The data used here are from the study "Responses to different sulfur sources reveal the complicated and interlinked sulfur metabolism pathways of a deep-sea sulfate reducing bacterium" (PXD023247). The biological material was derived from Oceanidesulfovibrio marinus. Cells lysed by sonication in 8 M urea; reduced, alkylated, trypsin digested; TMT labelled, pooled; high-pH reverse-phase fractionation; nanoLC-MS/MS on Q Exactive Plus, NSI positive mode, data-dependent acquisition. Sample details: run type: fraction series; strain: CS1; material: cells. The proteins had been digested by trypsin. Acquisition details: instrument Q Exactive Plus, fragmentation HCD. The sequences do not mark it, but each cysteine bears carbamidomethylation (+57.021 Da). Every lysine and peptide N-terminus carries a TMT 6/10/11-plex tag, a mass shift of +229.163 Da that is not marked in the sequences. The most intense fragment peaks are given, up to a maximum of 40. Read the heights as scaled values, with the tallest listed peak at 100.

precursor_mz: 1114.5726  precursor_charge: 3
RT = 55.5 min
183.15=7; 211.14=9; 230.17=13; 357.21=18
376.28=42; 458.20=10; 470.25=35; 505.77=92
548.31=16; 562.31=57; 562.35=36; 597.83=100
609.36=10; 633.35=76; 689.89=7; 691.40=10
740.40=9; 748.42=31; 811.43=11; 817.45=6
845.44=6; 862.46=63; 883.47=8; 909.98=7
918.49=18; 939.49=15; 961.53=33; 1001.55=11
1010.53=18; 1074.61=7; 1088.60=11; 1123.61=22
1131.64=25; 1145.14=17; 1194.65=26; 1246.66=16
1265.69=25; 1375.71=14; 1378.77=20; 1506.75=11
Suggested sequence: IEHMAQALAAIGNTNAMEDGLVNGEWK
Est. probability: 99%
Mods: only the fixed ones
Cleavages seen: 20 of 26
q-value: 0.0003
Species: Oceanidesulfovibrio marinus
Measured neutral mass: 3340.696 Da
Residues the ladder does not order: I1-H3, G12-A16
Annotation:
376.28 → y1
562.35 → y2
691.40 → y3
748.42 → y4
862.46 → y5
961.53 → y6
1074.61 → y7
1131.64 → y8
1246.66 → y9
1375.71 → y10
1506.75 → y11
609.36 → b3
740.40 → b4
811.43 → b5
939.49 → b6
470.25 → b6^2
1010.53 → b7
505.77 → b7^2
1123.61 → b8
562.31 → b8^2
1194.65 → b9
597.83 → b9^2
1265.69 → b10
633.35 → b10^2
1378.77 → b11
689.89 → b11^2
918.49 → b16^2
845.44 → y5-NH3
909.98 → b16-NH3^2
230.17 → cleaved tag